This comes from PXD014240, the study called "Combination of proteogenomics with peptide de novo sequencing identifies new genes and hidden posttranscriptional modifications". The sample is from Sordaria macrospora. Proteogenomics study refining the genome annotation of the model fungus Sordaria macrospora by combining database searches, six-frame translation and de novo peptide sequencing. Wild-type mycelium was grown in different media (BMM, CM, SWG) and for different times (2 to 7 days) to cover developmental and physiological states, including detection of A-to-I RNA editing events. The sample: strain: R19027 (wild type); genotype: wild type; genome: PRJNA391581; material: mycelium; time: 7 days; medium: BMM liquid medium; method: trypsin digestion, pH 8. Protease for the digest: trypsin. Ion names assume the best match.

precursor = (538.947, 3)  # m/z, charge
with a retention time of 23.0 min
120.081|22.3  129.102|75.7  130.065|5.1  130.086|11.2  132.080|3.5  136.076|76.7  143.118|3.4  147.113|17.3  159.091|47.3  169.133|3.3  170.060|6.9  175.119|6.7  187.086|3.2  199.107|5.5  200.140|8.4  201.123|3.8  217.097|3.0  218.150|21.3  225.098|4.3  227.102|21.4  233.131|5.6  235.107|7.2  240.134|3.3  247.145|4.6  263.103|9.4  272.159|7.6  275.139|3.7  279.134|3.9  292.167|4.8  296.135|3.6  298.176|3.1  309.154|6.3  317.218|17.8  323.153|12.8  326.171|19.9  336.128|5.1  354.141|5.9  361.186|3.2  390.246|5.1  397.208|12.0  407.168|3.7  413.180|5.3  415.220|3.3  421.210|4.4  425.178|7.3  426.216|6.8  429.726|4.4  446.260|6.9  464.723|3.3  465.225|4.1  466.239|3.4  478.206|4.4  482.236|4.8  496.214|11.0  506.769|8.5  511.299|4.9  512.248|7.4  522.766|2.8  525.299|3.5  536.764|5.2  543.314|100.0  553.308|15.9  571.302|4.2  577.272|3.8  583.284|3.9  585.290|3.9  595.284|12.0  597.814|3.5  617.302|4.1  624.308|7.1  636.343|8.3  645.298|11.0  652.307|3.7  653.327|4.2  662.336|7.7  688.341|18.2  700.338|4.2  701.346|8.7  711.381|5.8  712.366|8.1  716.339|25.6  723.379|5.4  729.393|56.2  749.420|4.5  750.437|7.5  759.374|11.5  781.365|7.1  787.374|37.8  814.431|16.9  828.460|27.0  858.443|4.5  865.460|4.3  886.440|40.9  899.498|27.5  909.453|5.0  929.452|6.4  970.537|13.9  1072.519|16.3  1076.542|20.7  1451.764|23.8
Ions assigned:
  147.113 y1
  218.150 y2
  317.218 y3
  446.260 y4
  543.314 y5
  272.159 y5++
  729.393 y6
  828.460 y7
  899.498 y8
  970.537 y9
  597.814 y11++
  662.336 y12++
  1451.764 y13
  292.167 b2
  421.210 b3
  645.298 b5
  323.153 b5++
  716.339 b6
  787.374 b7
  886.440 b8
  1072.519 b9
  536.764 b9++
  585.290 b10++
  129.102 y1-H2O
  130.086 y1-NH3
  200.140 y2-H2O
  201.123 y2-NH3
  525.299 y5-H2O
  711.381 y6-H2O
  712.366 y6-NH3
  653.327 y12-H2O++
  275.139 b2-NH3
  617.302 a5
  688.341 a6
  759.374 a7
  858.443 a8
  199.107 int PE-CO
  225.098 int SH
  227.102 int PE
  296.135 int SHA
  326.171 int PEV
  336.128 int ESH-H2O
  354.141 int ESH
  397.208 int PEVA
  413.180 int WPE
  425.178 int ESHA
  482.236 int KESH
  512.248 int VWPE
  136.076 immonium Y
  159.091 immonium W
Proposed peptide: YKESHAAVWPEVAK [0.99]
Mods: none | Monoisotopic mass: 1613.8202 Da | Stretches of unproven order: S4-H5